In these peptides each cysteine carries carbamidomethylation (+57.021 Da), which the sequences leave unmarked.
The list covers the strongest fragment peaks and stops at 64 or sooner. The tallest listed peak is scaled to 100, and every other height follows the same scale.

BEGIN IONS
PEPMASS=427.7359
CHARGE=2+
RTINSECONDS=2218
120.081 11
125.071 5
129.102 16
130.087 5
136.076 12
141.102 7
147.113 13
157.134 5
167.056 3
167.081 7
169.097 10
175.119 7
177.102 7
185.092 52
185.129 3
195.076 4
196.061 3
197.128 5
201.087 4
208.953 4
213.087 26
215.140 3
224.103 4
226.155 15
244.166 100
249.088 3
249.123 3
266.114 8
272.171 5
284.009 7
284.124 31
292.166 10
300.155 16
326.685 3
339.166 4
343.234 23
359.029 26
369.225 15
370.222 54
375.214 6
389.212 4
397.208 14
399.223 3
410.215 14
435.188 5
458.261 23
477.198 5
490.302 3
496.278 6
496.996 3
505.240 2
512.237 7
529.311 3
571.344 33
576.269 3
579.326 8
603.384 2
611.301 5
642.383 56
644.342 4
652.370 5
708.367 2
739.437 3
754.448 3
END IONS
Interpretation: DPALDVPK, confident
Modifications: none
Precursor error: +3.2 ppm
Explained intensity: 71%
Precursor neutral mass: 853.457 Da
Matched peaks:
m/z 129.10: y1-H2O
m/z 130.09: y1-NH3
m/z 141.10: internal PA-CO
m/z 147.11: y1
m/z 157.13: internal AL-CO
m/z 169.10: internal PA
m/z 185.09: a2
m/z 185.13: internal AL
m/z 195.08: b2-H2O
m/z 197.13: internal VP
m/z 213.09: b2
m/z 226.16: y2-H2O
m/z 244.17: y2
m/z 266.11: b3-H2O
m/z 284.12: b3
m/z 300.16: internal ALD
m/z 343.23: y3
m/z 370.22: y7++
m/z 397.21: b4
m/z 399.22: internal ALDV
m/z 458.26: y4
m/z 496.28: internal PALDV
m/z 512.24: b5
m/z 571.34: y5
m/z 611.30: b6
m/z 642.38: y6
m/z 739.44: y7

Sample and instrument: The sample is from Homo sapiens. Digestion: trypsin. Peptides were fragmented with HCD.